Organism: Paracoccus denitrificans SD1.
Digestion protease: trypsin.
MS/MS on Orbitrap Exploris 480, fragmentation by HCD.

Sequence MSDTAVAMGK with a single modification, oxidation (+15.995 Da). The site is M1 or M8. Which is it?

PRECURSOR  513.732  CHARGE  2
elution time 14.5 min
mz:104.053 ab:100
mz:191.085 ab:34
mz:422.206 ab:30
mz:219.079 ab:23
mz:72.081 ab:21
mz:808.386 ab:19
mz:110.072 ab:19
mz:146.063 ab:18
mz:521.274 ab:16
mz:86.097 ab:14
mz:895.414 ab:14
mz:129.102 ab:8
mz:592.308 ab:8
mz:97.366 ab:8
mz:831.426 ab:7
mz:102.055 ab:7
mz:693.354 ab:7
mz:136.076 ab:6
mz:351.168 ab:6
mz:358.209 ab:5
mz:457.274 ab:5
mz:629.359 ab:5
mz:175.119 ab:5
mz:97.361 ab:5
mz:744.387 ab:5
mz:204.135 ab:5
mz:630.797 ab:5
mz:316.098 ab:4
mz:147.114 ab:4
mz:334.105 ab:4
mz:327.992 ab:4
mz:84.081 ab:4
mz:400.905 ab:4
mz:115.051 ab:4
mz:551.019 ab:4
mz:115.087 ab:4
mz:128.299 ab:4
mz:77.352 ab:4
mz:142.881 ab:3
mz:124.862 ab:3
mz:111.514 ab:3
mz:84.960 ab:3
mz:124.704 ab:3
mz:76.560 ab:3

Supporting ion data: b2 at 219.079, y4 at 422.206 and y8 at 808.386. Fit: M8, not M1. The site is M8: MSDTAVAM(ox)GK.

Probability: 99%
Identified fragments:
  72.081 immonium V
  84.081 immonium K-NH3
  104.053 immonium M
  129.102 y1-H2O
  147.114 y1
  191.085 a2
  204.135 y2
  219.079 b2
  316.098 b3-H2O
  334.105 b3
  351.168 y3
  358.209 y4-CH4SO
  422.206 y4
  457.274 y5-CH4SO
  521.274 y5
  592.308 y6
  629.359 y7-CH4SO
  693.354 y7
  744.387 y8-CH4SO
  808.386 y8
  895.414 y9